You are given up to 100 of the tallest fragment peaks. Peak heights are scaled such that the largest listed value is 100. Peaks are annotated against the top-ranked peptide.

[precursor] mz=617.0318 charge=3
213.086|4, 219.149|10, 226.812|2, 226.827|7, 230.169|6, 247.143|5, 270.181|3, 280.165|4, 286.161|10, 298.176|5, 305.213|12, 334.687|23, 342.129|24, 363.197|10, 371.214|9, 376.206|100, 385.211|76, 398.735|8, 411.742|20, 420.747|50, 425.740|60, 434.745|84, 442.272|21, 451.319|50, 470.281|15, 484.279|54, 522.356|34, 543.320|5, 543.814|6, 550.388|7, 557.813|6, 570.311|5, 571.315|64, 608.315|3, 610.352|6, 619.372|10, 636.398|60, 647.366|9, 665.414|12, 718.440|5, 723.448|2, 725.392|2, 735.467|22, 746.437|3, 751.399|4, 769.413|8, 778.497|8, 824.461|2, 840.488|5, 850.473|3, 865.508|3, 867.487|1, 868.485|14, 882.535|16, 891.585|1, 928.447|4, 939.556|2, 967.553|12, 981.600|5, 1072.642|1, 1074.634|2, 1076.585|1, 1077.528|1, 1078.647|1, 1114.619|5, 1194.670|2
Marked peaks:
* 219.149 = VF-CO internal
* 247.143 = VF internal
* 280.165 = PTV-H2O internal
* 286.161 = b2 2+
* 298.176 = PTV internal
* 305.213 = intact tag
* 334.687 = b3 2+
* 376.206 = b4-H2O 2+
* 385.211 = b4 2+
* 425.740 = b5-H2O 2+
* 434.745 = b5 2+
* 442.272 = b1
* 451.319 = y1
* 484.279 = b6 2+
* 522.356 = y2
* 543.320 = a2
* 557.813 = b7 2+
* 571.315 = b2
* 619.372 = y3-NH3
* 636.398 = y3
* 718.440 = y4-NH3
* 735.467 = y4
* 751.399 = b4-H2O
* 769.413 = b4
* 840.488 = a5
* 850.473 = b5-H2O
* 865.508 = y5-NH3
* 868.485 = b5
* 882.535 = y5
* 939.556 = a6
* 967.553 = b6
* 981.600 = y6
* 1114.619 = b7
Ranked matches: {"(+304.21)-HEPTVVFVNAK(+304.21)": "99%"}
Modified residues: a TMTpro tag on the N-terminus and a TMTpro tag on K11
Formula: C73[13C]14H139N17[15N]4O22
Backbone bonds with an ion: 10 of 10
Protein match: Aspartate 1-decarboxylase (panD, Q6MHH9)
Organism: Bdellovibrio bacteriovorus
Residues whose order the peaks leave open: none

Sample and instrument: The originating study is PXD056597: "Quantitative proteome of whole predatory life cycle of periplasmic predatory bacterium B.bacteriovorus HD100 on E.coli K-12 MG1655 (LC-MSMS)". Organism(s): Bdellovibrio bacteriovorus HD100. The sample: strain: HD100 and K-12 MG1655; material: cell pellet; genotype: wild type; medium: Ca/HEPES buffer. The protein sample was treated with trypsin for digestion. Spectra from Orbitrap Fusion Lumos.